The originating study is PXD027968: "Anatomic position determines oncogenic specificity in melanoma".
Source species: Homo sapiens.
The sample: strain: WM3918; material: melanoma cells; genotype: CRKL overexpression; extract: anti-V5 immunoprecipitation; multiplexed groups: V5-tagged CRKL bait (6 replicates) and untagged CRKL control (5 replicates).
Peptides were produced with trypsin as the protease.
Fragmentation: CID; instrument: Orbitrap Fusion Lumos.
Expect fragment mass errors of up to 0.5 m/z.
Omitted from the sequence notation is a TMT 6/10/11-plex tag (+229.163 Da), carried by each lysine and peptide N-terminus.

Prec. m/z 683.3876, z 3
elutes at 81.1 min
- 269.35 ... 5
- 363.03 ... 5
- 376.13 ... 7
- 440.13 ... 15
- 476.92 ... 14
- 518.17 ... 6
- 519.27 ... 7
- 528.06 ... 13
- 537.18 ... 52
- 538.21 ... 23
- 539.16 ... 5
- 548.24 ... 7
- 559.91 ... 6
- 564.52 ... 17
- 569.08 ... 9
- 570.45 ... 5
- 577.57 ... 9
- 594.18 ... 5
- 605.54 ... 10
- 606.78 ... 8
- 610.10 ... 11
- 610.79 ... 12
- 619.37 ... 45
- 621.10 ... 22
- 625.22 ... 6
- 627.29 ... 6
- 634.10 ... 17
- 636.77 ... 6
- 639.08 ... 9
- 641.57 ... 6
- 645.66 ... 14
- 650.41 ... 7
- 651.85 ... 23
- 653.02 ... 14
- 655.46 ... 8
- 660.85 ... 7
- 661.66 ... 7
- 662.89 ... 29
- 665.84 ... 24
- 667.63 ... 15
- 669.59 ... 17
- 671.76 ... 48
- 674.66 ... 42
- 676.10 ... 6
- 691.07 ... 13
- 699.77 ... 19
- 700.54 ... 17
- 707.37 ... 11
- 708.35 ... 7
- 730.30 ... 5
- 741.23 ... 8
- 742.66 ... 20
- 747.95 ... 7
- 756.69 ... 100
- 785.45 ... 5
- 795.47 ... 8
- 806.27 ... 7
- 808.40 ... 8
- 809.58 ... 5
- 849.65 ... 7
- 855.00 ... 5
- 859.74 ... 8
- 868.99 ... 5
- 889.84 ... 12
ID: NHLLGTFDLTGIPPAPR
Confidence: 98%
Chemical formula: C91[13C]4H151N24[15N]O25
Theoretical neutral mass: 2047.1417 Da
Mass error: -0.4 ppm
Protein: Endoplasmic reticulum chaperone BiP (HSPA5, P11021)
Position in protein: 476-492
Organism: Homo sapiens
Measured neutral mass: 2047.141 Da
Interpreted peaks: 440.13: y4, 537.18: y5, 538.21: y5 M+1, 564.52: b8(2+), 621.10: b9(2+), 650.41: y6, 671.76: b10(2+) or y13(2+), 691.07: b11-H2O(2+), 699.77: b11(2+), 707.37: y7 or b4, 756.69: b12(2+), 808.40: y8, 809.58: y8 M+1